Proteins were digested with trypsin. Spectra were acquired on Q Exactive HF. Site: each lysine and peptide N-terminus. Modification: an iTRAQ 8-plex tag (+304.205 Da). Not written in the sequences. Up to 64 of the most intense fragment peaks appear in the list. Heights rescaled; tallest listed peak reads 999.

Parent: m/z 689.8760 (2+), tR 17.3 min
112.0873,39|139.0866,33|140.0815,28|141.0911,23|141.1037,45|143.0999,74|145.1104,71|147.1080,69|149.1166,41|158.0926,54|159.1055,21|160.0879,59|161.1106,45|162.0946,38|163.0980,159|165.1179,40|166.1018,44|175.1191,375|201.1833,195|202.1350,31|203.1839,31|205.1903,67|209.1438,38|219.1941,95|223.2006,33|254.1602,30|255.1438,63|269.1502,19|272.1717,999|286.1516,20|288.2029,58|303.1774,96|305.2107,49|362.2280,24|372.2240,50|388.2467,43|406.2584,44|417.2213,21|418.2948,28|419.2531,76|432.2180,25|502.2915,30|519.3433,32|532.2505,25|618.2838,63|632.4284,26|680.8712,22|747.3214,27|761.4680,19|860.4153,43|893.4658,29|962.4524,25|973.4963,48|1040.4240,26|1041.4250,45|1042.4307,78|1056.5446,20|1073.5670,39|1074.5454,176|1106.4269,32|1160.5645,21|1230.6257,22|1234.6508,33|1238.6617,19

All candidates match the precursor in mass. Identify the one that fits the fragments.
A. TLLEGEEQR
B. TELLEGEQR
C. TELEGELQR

Best fit: A
Matched fragment ions of the b and y series: 11 for A, 7 for B and 4 for C.

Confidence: 0.99
Ions assigned:
  175.1191 y1+
  303.1774 y2+
  432.2180 y3+
  618.2838 y5+
  747.3214 y6+
  860.4153 y7+
  973.4963 y8+
  406.2584 b1+
  519.3433 b2+
  632.4284 b3+
  761.4680 b4+
  158.0926 y1-NH3+
  286.1516 y2-NH3+
  680.8712 precursor-H2O++
  112.0873 imm(R-NH3)
  305.2107 whole tag